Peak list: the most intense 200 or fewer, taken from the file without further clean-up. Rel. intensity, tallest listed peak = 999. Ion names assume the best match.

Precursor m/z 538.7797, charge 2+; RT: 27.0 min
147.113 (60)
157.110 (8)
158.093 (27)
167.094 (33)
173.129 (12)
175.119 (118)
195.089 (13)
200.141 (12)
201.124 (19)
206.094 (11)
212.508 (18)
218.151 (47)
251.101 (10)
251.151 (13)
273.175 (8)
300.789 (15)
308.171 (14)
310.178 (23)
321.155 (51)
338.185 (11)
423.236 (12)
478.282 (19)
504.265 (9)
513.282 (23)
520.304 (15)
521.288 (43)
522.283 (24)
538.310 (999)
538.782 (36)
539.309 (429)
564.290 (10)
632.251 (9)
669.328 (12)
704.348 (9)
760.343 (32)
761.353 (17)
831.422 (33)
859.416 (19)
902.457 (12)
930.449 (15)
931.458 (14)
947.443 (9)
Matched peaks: 147.113 y1 +K, 218.151 y2 +A, 564.290 y5 +SC[+57.0215]V, 513.282 b4, 760.343 b6 +SC[+57.0215], 859.416 b7 +V, 930.449 b8 +A, 200.141 y2-18, 201.124 y2-17, 902.457 y8-18, 831.422 a7, 538.782 precursor(2+), 761.353 b6 isotope, 931.458 b8 isotope
First choice: RQLDSC[+57.0215]VAK (98%)
Elemental formula: C43H77N15O15S
Theoretical neutral mass: 1075.5444 Da
Precursor error: +0.4 ppm
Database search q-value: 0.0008
Precursor neutral mass: 1075.545 Da
Order taken from the database: R1-D4, S5-C6

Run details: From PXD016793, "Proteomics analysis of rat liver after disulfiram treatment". The sample analysed here came from Rattus norvegicus. Experimental condition: strain: Sprague-Dawley; material: liver; treatment: disulfiram; dose: 100 mg/kg body weight; medium: standard diet; time: 12 weeks. Proteins were cut into peptides with trypsin. Fragmentation was carried out by HCD, with Q Exactive as the instrument.